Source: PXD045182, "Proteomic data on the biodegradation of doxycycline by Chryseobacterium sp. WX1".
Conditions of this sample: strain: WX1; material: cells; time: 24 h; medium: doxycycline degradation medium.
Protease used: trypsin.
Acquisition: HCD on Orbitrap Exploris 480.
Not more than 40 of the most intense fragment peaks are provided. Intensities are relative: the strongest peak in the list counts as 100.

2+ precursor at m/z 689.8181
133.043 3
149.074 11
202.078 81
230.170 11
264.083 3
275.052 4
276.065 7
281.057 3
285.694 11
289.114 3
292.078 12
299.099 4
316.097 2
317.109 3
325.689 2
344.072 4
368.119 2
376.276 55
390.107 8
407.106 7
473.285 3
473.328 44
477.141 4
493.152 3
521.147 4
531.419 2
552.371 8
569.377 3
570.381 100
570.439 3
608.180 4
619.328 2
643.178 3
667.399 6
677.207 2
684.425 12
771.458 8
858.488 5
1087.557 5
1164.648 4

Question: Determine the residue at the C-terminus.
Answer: K (lysine).

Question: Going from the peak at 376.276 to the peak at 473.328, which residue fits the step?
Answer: Gap of 97.052 observed, consistent with residue mass 97.053 for proline (P).

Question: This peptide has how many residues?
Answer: It has 10 residues.

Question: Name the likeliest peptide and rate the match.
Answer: MC[+57.0215]DNSSNPPK[+229.1629], 99%

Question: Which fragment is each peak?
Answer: {"imm(C(cam))": 133.043, "intact tag": 230.170, "a2": 264.083, "internal C[+57.0215]D": 276.065, "internal NSS": 289.114, "b2": 292.078, "internal DNS-H2O": 299.099, "internal DNS": 317.109, "y1": 376.276, "internal C[+57.0215]DN": 390.107, "b3": 407.106, "y2": 473.328, "internal C[+57.0215]DNS": 477.141, "a4": 493.152, "b4": 521.147, "y3-H2O": 552.371, "y3": 570.381, "b5": 608.180, "y4-NH3": 667.399, "b6-H2O": 677.207, "y4": 684.425, "y5": 771.458, "y6": 858.488, "y8": 1087.557}

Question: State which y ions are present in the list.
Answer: y1, y2, y3, y4, y5, y6 and y8.

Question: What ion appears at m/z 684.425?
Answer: m/z 684.425 is y4: the last 4 residues (NPPK), charge 1+.

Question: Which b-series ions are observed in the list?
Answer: b2, b3, b4 and b5.

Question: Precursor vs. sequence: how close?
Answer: The calculated value is m/z 689.8183, and the resulting error is -0.2 ppm.